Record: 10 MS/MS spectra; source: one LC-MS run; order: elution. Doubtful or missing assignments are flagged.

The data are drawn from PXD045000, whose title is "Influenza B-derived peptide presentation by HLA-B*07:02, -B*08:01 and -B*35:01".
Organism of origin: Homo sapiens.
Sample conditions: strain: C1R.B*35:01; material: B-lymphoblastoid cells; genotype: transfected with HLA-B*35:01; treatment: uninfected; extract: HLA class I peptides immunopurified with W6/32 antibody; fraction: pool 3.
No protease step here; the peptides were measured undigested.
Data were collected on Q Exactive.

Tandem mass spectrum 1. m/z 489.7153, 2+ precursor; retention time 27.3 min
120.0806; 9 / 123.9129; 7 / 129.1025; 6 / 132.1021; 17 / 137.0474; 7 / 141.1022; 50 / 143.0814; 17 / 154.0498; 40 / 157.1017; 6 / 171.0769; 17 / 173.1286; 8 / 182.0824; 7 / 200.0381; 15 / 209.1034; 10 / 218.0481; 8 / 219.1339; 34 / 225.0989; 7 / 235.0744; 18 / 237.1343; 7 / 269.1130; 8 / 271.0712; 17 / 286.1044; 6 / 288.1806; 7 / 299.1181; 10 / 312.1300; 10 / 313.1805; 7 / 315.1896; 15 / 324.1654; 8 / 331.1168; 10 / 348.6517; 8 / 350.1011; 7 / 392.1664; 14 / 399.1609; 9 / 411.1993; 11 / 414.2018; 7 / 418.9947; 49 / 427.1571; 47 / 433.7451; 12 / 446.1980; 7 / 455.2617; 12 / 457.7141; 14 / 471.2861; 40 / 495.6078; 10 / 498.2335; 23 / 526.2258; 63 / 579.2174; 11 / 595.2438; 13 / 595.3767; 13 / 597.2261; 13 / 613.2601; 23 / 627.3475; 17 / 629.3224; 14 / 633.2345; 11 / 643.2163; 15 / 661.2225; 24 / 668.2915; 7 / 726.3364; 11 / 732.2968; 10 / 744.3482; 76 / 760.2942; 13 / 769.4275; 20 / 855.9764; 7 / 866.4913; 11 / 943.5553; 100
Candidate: SM[+15.9949]DSSHVSL
Probability correct: 0.98
Other candidates: none found
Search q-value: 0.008; From protein: Proliferating cell nuclear antigen (PCNA, P12004); Location: 39-47; Observed mass: 977.416 Da
Identified fragments: 744.35 -> y7, 427.16 -> DSSH internal, 219.13 -> y2, 661.22 -> b6, 235.07 -> b2, 132.10 -> y1, 171.08 -> b2-CH4SO, 643.22 -> b6-H2O, 457.71 -> prec-CH4SO²⁺, 629.32 -> y6, 760.29 -> b7, 597.23 -> b6-CH4SO, 455.26 -> y4, 411.20 -> SSHV internal, 726.34 -> y7-H2O, 331.12 -> b6²⁺, 732.30 -> a7, 312.13 -> SSH internal, 324.17 -> SHV internal, 446.20 -> y8²⁺, 350.10 -> b3, 286.10 -> b3-CH4SO

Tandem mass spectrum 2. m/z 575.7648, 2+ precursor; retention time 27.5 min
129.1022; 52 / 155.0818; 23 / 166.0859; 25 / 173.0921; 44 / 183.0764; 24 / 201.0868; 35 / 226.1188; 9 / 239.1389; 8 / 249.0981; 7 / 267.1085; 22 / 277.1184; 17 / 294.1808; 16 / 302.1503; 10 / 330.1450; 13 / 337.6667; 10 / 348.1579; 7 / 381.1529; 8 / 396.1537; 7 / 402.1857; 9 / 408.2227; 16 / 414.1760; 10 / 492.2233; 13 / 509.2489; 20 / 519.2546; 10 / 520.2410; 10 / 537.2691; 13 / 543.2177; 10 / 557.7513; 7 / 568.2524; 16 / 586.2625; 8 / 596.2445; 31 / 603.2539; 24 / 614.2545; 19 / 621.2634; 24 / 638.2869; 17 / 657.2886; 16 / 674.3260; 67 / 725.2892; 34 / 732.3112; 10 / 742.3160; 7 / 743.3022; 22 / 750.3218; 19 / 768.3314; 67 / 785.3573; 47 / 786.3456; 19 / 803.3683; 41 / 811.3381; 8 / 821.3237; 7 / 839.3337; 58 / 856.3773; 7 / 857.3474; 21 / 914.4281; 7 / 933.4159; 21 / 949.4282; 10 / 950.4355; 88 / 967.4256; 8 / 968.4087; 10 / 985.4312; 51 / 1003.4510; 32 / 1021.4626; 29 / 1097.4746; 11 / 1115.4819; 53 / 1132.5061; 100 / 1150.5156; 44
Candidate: EAFEHENKF
Probability correct: 0.99
Other candidates: none found
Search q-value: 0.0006; From protein: Vacuolar protein sorting-associated protein 29 (VPS29, Q9UBQ0); Location: 120-128; Observed mass: 1149.515 Da
Identified fragments: 950.44 -> y7, 674.33 -> y5, 839.33 -> b7-H2O, 985.43 -> b8, 785.36 -> y6-H2O, 173.09 -> a2, 1150.52 -> prec, 803.37 -> y6, 201.09 -> b2, 725.29 -> b6-H2O, 1003.45 -> y8-H2O, 596.24 -> b5-H2O, 1021.46 -> y8, 166.09 -> y1, 183.08 -> b2-H2O, 267.11 -> EH internal, 743.30 -> b6, 857.35 -> b7, 933.42 -> y7-NH3, 509.25 -> HENK internal, 614.25 -> b5, 786.35 -> y6-NH3, 277.12 -> FE internal, 657.29 -> y5-NH3, 294.18 -> y2, 408.22 -> y3, 330.15 -> b3-H2O, 537.27 -> y4, 337.67 -> y5²⁺, 968.41 -> b8-NH3, 414.18 -> FEH internal, 543.22 -> FEHE internal, 519.25 -> y4-H2O, 520.24 -> y4-NH3, 402.19 -> y6²⁺, 967.43 -> b8-H2O, 381.15 -> HEN internal, 586.26 -> a5, 249.10 -> EH-H2O internal, 396.15 -> EHE internal, 348.16 -> b3

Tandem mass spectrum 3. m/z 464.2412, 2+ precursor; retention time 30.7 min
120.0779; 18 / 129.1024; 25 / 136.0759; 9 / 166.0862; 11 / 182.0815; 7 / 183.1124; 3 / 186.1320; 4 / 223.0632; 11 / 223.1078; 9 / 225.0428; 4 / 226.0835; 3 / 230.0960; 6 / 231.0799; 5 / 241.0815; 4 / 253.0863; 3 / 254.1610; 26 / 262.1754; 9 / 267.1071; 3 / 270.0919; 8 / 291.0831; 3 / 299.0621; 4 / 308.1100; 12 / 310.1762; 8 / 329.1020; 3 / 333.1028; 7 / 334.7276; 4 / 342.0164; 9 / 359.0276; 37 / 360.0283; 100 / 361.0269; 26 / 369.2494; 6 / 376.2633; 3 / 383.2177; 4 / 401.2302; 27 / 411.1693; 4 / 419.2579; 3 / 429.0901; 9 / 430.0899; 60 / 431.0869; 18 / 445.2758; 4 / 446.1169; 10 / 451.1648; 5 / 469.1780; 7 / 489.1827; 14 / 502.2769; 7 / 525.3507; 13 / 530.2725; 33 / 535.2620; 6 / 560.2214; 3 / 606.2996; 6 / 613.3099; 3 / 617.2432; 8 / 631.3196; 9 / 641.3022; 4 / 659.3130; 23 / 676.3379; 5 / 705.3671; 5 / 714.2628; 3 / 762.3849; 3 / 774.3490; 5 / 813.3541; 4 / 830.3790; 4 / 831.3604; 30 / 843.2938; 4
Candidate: APQHTAVGF
Probability correct: 0.85
Other candidates: none found
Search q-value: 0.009; From protein: 26S proteasome non-ATPase regulatory subunit 3 (PSMD3, O43242); Location: 316-324; Observed mass: 926.468 Da
Identified fragments: 166.09 -> y1, 223.11 -> y2, 631.32 -> y6, 606.30 -> b6, 535.26 -> b5, 705.37 -> b7, 613.31 -> y6-H2O, 762.38 -> b8

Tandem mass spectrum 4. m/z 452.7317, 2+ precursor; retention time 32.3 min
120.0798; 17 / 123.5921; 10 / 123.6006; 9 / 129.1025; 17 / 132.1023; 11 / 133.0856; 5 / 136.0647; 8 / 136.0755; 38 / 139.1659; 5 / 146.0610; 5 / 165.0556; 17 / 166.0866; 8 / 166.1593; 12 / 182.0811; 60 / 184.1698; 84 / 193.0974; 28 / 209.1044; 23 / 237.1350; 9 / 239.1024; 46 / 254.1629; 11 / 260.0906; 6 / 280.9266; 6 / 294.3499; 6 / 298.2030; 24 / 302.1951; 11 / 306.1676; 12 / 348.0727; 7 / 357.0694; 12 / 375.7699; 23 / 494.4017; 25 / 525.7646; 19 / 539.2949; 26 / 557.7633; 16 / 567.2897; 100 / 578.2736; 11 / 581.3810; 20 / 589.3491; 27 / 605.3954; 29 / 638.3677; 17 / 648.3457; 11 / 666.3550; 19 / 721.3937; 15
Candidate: HATSGLVGY
Probability correct: 0.85
Other candidates: none found
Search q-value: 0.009; From protein: Transmembrane reductase CYB561D2 (CYB561D2, O14569); Location: 159-167; Observed mass: 903.449 Da
Identified fragments: 567.29 -> b6, 182.08 -> y1, 239.10 -> y2, 136.08 -> Imm-Y, 539.29 -> a6, 209.10 -> b2, 666.36 -> b7, 648.35 -> b7-H2O

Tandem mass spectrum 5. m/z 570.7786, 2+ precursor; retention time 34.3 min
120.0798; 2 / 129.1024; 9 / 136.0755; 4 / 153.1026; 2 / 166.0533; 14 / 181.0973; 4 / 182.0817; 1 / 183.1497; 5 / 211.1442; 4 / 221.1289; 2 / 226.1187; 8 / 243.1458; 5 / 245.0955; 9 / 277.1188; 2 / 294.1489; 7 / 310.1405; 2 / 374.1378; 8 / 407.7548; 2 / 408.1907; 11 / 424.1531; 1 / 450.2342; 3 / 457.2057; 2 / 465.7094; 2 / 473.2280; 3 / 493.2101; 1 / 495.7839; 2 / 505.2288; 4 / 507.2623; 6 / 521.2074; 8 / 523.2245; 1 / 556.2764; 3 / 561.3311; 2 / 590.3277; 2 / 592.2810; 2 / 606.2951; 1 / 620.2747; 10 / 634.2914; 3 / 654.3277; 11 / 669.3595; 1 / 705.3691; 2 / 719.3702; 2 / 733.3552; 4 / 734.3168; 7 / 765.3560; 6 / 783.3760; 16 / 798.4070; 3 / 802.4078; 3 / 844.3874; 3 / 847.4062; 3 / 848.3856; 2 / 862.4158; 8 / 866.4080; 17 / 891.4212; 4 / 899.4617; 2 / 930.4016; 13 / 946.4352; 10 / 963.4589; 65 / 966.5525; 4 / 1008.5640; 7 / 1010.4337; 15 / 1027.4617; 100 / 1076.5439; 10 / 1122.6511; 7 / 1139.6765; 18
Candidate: LPM[+15.9949]ACTLTQF
Probability correct: 0.40
Other candidates: none found
Observed mass: 1139.543 Da
Identified fragments: 1027.46 -> y9, 963.46 -> y9-CH4SO, 866.41 -> y8-CH4SO, 783.38 -> y7, 1010.43 -> y9-NH3, 930.40 -> y8, 294.15 -> y2, 765.36 -> y7-H2O, 183.15 -> a2, 211.14 -> b2, 847.41 -> b8, 120.08 -> Imm-F, 277.12 -> y2-NH3

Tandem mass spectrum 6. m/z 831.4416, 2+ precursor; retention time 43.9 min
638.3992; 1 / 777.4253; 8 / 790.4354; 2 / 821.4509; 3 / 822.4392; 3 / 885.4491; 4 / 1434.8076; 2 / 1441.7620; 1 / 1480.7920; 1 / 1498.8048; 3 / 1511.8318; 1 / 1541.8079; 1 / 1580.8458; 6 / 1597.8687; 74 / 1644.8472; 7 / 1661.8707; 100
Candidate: RPLEM[+15.9949]IEPRTLQY
Probability correct: 0.60
Other candidates: none found
Observed mass: 1660.869 Da
Identified fragments: 1661.87 -> prec, 777.43 -> y6, 885.45 -> b7, 822.44 -> prec-H2O²⁺, 821.45 -> b7-CH4SO, 1441.76 -> y12-CH4SO, 1480.79 -> b12

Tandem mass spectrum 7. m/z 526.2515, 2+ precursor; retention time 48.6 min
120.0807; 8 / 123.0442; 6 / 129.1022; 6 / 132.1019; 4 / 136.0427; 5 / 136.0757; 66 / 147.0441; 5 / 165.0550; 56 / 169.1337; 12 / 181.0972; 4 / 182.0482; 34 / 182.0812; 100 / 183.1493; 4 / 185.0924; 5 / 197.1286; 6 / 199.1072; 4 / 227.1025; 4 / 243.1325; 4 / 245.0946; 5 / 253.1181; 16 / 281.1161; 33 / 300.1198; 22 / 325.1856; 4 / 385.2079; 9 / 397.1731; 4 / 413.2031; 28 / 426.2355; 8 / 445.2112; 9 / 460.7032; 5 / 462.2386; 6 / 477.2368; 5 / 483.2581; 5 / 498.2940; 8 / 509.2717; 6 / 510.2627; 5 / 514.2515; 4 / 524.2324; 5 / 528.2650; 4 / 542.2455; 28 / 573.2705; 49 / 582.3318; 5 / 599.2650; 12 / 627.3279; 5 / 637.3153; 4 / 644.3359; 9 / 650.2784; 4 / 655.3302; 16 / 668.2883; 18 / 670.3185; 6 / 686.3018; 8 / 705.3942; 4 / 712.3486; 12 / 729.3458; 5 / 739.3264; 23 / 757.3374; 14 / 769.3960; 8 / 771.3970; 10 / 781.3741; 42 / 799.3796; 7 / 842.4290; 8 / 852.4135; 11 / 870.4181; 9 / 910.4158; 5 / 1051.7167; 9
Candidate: PSDLEGSAYI
Probability correct: 0.85
Other candidates: none found
Observed mass: 1050.488 Da
Identified fragments: 136.08 -> Imm-Y, 542.25 -> b5, 413.20 -> b4, 739.33 -> b8-H2O, 300.12 -> b3, 668.29 -> b7-H2O, 757.34 -> b8, 599.27 -> b6, 385.21 -> a4, 686.30 -> b7, 729.35 -> a8, 524.23 -> b5-H2O, 510.26 -> y5, 185.09 -> b2, 514.25 -> a5, 132.10 -> y1

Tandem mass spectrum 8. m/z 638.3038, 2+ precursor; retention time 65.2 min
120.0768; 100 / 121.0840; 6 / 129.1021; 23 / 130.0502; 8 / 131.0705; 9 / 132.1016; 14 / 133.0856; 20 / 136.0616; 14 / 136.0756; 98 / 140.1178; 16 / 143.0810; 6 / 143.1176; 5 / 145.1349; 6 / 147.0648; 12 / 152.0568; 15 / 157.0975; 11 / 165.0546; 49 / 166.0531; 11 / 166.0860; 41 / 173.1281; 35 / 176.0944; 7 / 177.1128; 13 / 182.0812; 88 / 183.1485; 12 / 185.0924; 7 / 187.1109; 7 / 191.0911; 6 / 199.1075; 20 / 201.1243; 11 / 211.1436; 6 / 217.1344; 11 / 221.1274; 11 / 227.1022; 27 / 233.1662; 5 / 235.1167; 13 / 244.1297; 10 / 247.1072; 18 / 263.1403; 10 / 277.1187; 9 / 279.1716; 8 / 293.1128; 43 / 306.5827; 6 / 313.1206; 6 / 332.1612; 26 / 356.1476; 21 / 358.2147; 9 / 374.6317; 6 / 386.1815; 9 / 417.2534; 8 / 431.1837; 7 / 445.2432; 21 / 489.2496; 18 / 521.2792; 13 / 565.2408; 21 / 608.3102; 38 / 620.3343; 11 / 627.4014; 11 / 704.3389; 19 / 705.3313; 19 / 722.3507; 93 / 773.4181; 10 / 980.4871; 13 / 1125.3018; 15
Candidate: no peptide assigned
Observed mass: 1274.593 Da

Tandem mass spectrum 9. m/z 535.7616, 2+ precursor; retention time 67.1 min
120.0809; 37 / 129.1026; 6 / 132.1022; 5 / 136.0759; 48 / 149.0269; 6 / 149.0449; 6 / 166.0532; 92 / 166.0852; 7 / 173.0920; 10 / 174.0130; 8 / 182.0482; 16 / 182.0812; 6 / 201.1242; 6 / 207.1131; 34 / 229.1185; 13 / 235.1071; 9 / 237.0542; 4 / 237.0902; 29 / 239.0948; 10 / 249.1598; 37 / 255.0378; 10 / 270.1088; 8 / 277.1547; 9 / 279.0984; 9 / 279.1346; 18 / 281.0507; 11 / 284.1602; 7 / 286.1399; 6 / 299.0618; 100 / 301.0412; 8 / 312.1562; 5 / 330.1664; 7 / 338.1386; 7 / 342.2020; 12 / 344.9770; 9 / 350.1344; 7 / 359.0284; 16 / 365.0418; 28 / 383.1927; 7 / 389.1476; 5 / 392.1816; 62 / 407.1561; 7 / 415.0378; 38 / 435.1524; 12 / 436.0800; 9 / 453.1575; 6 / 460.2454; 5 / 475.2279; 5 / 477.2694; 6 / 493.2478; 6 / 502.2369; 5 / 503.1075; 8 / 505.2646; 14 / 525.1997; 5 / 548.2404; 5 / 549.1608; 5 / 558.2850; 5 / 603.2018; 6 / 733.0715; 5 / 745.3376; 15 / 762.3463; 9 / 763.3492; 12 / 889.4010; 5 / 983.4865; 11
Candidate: IYDLLDTAM[+15.9949]
Probability correct: 0.99
Other candidates: none found
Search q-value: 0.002; From protein: GPI-anchor transamidase component PIGT (PIGT, Q969N2); Location: 317-325; Observed mass: 1069.509 Da
Identified fragments: 166.05 -> y1, 392.18 -> b3, 136.08 -> Imm-Y, 249.16 -> a2, 237.09 -> y2, 505.26 -> b4, 435.15 -> y4-H2O, 342.20 -> DLL internal, 173.09 -> y2-CH4SO, 277.15 -> b2, 330.17 -> LDT internal, 338.14 -> y3, 477.27 -> a4, 312.16 -> LDT-H2O internal, 548.24 -> y5-H2O

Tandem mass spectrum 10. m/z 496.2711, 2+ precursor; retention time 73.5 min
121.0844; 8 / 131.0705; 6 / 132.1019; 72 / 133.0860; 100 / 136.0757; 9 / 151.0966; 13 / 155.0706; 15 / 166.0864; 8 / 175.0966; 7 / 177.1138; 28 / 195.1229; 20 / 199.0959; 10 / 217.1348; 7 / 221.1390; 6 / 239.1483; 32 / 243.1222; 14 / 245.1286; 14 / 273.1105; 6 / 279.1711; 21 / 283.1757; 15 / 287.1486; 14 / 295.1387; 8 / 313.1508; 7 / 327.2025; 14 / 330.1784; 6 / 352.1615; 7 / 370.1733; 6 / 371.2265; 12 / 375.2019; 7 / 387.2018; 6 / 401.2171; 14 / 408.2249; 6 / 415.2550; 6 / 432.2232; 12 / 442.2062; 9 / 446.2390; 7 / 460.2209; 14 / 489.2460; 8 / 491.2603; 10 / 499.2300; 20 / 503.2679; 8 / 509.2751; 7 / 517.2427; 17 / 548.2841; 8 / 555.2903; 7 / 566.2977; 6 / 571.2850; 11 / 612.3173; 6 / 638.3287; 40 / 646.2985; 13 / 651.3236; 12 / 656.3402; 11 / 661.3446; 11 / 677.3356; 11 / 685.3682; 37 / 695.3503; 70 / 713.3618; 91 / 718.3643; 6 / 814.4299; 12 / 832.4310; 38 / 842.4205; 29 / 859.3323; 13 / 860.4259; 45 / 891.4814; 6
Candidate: FPVGPGTGFL
Probability correct: 0.95
Other candidates: none found
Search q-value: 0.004; From protein: Derlin-1 (DERL1, Q9BUN8); Location: 62-71; Observed mass: 990.528 Da
Identified fragments: 713.36 -> b8, 132.10 -> y1, 695.35 -> b8-H2O, 860.43 -> b9, 638.33 -> b7-H2O, 832.43 -> a9, 685.37 -> a8, 842.42 -> b9-H2O, 279.17 -> y2, 245.13 -> b2, 401.22 -> b4, 460.22 -> PGTGF internal, 656.34 -> b7, 217.13 -> a2, 555.29 -> b6, 313.15 -> GPGT internal, 509.28 -> PVGPGT internal, 408.22 -> PVGPG internal